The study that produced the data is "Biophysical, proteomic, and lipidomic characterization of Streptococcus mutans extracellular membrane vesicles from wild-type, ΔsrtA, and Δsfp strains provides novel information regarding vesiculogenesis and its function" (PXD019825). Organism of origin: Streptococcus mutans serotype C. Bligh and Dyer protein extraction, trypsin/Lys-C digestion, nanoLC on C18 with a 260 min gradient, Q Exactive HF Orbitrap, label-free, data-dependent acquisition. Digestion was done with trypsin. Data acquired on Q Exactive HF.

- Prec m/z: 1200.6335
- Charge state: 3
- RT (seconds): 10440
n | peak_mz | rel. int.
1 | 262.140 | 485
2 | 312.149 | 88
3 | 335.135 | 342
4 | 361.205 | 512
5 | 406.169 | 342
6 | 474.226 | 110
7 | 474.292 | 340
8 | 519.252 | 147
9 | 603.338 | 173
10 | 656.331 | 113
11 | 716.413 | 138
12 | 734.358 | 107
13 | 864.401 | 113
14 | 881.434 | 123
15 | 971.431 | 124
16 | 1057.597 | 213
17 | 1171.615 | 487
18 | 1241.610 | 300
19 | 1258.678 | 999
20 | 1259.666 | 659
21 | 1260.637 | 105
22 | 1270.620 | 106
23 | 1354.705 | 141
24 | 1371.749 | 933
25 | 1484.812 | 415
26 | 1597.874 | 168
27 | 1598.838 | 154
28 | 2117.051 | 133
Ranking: {"GNYAIEGINELRDEVDTLLIISNNNLLEIVDK": "strong"}
Modifications: none; Formula: C157H259N41O55; Precursor error: +1.6 ppm; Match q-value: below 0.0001; Source protein: Cell division protein FtsZ (ftsZ, A0AAX1K0U4); Taxon: Streptococcus mutans; Measured neutral mass: 3598.879 Da; Residues the ladder does not order: G1-Y3, E6-L19, N24-L26, D31-K32
Annotated peaks: y2 = 262.140, b3 = 335.135, y3 = 361.205, b4 = 406.169, y4 = 474.292, b5 = 519.252, y5 = 603.338, y6 = 716.413, y9 = 1057.597, y10 = 1171.615, y11 = 1258.678, y12-NH3 = 1354.705, y12 = 1371.749, y13 = 1484.812, y28(2+) = 1597.874